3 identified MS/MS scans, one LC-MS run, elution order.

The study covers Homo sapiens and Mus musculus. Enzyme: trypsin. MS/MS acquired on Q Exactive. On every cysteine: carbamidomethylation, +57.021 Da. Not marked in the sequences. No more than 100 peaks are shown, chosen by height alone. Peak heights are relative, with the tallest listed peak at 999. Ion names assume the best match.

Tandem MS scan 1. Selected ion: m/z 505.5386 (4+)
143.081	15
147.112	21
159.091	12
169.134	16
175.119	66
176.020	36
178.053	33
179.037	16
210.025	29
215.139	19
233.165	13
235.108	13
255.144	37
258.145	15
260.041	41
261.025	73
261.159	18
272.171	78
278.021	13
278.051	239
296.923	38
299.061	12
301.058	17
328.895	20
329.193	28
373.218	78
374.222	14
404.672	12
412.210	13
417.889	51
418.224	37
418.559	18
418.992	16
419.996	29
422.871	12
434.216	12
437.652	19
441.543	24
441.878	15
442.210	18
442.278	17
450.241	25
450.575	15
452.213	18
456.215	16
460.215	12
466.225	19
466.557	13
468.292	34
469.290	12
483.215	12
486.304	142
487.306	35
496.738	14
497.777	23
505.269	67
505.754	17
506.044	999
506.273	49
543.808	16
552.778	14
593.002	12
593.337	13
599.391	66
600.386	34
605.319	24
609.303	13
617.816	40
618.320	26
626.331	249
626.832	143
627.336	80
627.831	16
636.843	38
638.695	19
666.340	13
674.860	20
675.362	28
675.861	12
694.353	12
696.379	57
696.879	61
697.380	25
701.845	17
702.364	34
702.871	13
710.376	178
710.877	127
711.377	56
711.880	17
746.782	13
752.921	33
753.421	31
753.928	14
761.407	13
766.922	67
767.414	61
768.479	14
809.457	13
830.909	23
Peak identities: 175.119 [y1+]; 255.144 [y2-NH3+]; 272.171 [y2+]; 373.218 [y3+]; 374.222 [y3+ 13C]; 417.889 [b11+++]; 418.224 [b11+++ 13C]; 418.559 [b11+++ 13C2]; 450.241 [b12+++]; 450.575 [b12+++ 13C]; 468.292 [y4-H2O+]; 486.304 [y4+]; 487.306 [y4+ 13C]; 599.391 [y5+]; 617.816 [b11-NH3++]; 618.320 [b11-NH3++ 13C]; 626.331 [b11++]; 626.832 [b11++ 13C]; 627.336 [b11++ 13C2]; 666.340 [b12-NH3++]; 674.860 [b12++]; 675.362 [b12++ 13C]; 675.861 [b12++ 13C2]; 710.376 [b13++]; 710.877 [b13++ 13C]; 711.377 [b13++ 13C2]; 711.880 [b13++ 13C3]; 766.922 [b14++]
Peptide: NKDAVRRPQADPALLTPR picked at isotope +1, strong
Modified residues: none | Matched intensity: 38% | Protein's organism: Homo sapiens | Residues the ladder does not order: N1-D11

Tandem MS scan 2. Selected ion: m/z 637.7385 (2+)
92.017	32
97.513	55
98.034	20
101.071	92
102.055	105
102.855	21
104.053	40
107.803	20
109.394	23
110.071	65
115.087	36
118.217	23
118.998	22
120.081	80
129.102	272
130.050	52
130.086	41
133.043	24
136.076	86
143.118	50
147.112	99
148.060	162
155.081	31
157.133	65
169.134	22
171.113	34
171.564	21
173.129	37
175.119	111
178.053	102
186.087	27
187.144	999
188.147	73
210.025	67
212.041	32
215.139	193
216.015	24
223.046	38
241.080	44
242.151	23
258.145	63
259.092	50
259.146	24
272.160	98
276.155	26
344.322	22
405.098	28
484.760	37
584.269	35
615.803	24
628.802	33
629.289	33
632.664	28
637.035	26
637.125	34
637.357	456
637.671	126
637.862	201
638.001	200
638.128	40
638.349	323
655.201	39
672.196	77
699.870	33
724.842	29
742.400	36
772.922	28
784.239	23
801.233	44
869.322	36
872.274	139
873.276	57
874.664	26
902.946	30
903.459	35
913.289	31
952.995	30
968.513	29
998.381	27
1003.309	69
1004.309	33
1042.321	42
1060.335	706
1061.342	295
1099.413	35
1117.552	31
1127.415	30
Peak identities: 102.055 [E immonium]; 104.053 [M immonium]; 130.050 [y1-H2O+]; 143.118 [internal LG-CO]; 148.060 [y1+]; 171.113 [internal LG]; 187.144 [a2+]; 188.147 [a2+ 13C]; 215.139 [b2+]; 259.092 [y2-H2O+]; 272.160 [b3+]; 672.196 [y5+]; 801.233 [y6+]; 869.322 [b8+]; 872.274 [y7+]; 873.276 [y7+ 13C]; 998.381 [b9+]; 1003.309 [y8+]; 1004.309 [y8+ 13C]; 1042.321 [y9-H2O+]; 1060.335 [y9+]; 1061.342 [y9+ 13C]; 1099.413 [a10+]; 1127.415 [b10+]
Peptide: TLGMAEEDEEE with a sodium ion in place of a proton (+21.982 Da); the site is not settled, strong
Protein's organism: Homo sapiens

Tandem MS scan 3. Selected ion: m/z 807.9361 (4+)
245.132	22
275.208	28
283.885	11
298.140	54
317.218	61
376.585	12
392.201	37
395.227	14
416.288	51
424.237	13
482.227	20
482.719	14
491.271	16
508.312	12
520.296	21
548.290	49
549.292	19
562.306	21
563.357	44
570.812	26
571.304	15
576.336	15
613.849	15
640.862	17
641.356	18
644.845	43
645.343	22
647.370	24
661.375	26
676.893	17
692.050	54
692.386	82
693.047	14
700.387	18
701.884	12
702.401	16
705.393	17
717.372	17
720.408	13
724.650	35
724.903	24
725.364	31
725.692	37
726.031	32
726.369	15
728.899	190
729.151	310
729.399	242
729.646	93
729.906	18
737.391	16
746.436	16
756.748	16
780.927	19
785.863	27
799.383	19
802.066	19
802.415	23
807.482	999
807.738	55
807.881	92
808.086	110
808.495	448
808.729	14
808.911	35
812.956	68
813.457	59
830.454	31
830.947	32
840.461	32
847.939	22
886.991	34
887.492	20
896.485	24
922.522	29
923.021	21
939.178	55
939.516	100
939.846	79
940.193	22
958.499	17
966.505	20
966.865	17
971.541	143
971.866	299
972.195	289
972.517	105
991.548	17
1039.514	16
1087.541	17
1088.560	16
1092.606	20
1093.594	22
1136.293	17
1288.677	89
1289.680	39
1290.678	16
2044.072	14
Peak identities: 275.208 [y2+]; 298.140 [b3-H2O+]; 395.227 [internal PPSI]; 508.312 [internal PPSII]; 576.336 [y5+]; 644.845 [y13++]; 645.343 [y13++ 13C]; 647.370 [y6+]; 700.387 [y14-NH3++]; 728.899 [y15-NH3++]; 729.399 [y15-NH3++ 13C]; 729.906 [y15-NH3++ 13C2]; 737.391 [y15++]; 746.436 [y7+]; 780.927 [y16++]; 802.415 [y24+++]; 830.454 [y17++]; 886.991 [y18++]; 887.492 [y18++ 13C]; 922.522 [y19++]; 923.021 [y19++ 13C]; 939.178 [y28+++]; 939.516 [y28+++ 13C]; 939.846 [y28+++ 13C2]; 971.541 [y29+++]; 991.548 [y10+]; 1288.677 [y13+]; 1289.680 [y13+ 13C]; 1290.678 [y13+ 13C2]
Peptide: ESVPPSIIMSSQKALVSGKPAESSAVAATEKK picked at isotope +1, strong
Modified residues: none | Matched intensity: 25% | Protein's organism: Homo sapiens | Residues the ladder does not order: E1-V3, P5-I8, M9-K13, G18-K19, P20-E22, S23-A25, A28-E30